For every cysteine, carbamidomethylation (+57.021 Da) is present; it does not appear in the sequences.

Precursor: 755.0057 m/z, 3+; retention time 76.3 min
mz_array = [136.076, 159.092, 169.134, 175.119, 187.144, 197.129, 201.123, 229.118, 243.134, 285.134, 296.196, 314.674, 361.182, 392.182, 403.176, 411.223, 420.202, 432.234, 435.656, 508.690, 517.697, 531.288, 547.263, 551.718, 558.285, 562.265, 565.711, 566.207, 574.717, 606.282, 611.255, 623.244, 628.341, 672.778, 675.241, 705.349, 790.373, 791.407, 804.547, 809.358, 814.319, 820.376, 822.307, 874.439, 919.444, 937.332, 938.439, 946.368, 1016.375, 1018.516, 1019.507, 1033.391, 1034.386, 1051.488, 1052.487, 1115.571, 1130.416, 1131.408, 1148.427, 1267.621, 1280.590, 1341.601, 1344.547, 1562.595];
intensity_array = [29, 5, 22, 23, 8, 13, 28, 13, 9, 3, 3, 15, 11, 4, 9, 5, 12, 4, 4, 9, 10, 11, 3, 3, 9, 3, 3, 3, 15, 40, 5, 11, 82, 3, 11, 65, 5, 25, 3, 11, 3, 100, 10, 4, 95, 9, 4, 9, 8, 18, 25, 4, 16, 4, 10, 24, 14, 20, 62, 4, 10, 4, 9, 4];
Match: NPDFHGYDSDPVVDVWNMR (strong)
Modified residues: none
Chemical formula: C100H139N27O32S
Theoretical neutral mass: 2261.9800 Da
Matched intensity: 64%
From protein: NADH dehydrogenase [ubiquinone] 1 beta subcomplex subunit 11, mitochondrial (Ndufb11, O09111)
Location: 68-86
Species: Mus musculus
Measured neutral mass: 2261.995 Da
Order not fixed by the main ion series: N1-H5, G6-D8, N17-M18
Assigned peaks: {"820.376": "y6", "919.444": "y7", "705.349": "y5", "1148.427": "b10", "606.282": "y4", "136.076": "immonium Y", "1115.571": "y9", "175.119": "y1", "169.134": "int PV-CO", "1131.408": "b10-NH3", "1018.516": "y8", "574.717": "b10++", "1130.416": "b10-H2O", "197.129": "int PV", "420.202": "y3", "623.244": "b11++", "508.690": "b9-NH3++", "558.285": "y9++", "946.368": "b8", "1344.547": "b12", "403.176": "y3-NH3", "1016.375": "b9-NH3", "611.255": "b5", "411.223": "int DPVV", "159.092": "immonium W", "1033.391": "b9", "285.134": "int FH", "814.319": "b7-NH3", "566.207": "b10-NH3++", "672.778": "b12++", "565.711": "b10-H2O++", "296.196": "int PVV"}

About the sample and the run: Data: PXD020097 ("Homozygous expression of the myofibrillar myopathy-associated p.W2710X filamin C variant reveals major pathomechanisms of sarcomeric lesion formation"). Organism: Mus musculus. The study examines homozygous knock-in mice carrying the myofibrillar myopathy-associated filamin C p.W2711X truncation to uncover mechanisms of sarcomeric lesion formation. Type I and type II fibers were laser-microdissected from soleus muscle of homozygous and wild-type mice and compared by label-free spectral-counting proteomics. Proteolytic enzyme: trypsin. Instrument used: Q Exactive.